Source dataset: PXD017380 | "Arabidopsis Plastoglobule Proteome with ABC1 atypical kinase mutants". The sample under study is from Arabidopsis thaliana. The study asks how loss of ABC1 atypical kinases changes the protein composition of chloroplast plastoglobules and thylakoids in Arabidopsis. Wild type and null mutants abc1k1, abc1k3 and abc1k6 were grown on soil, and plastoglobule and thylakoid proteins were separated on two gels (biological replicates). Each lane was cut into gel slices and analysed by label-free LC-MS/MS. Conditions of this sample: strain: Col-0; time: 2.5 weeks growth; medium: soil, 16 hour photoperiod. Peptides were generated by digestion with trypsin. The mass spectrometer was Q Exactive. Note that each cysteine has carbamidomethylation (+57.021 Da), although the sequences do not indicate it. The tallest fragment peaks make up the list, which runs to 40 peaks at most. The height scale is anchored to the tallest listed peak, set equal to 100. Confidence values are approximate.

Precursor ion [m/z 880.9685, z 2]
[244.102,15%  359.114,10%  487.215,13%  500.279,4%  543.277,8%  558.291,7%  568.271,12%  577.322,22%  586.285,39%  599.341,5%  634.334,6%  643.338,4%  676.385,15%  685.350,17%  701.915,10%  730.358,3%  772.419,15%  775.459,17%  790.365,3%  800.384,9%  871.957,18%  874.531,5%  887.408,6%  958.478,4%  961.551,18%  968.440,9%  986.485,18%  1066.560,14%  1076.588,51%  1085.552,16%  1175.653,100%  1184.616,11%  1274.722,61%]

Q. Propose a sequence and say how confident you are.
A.
#1 NEDKVVDSVVVTELSK: 99%

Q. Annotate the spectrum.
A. b3 (359.114); b4 (487.215); b10^2+ (543.277); a5 (558.291); b5-H2O (568.271); y5 (577.322); b5 (586.285); b12-H2O^2+ (634.334); b12^2+ (643.338); y6 (676.385); b6 (685.350); y13^2+ (701.915); y7 (775.459); b7 (800.384); p-H2O^2+ (871.957); y8 (874.531); b8 (887.408); y9 (961.551); b9 (986.485); y10 (1076.588); b10 (1085.552); y11 (1175.653); b11 (1184.616); y12 (1274.722)

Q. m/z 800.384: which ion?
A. m/z 800.384 is assigned as b7, that is, the first 7 residues (NEDKVVD), charge 1+.

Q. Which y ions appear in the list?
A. y5, y6, y7, y8, y9, y10, y11, y12 and y13.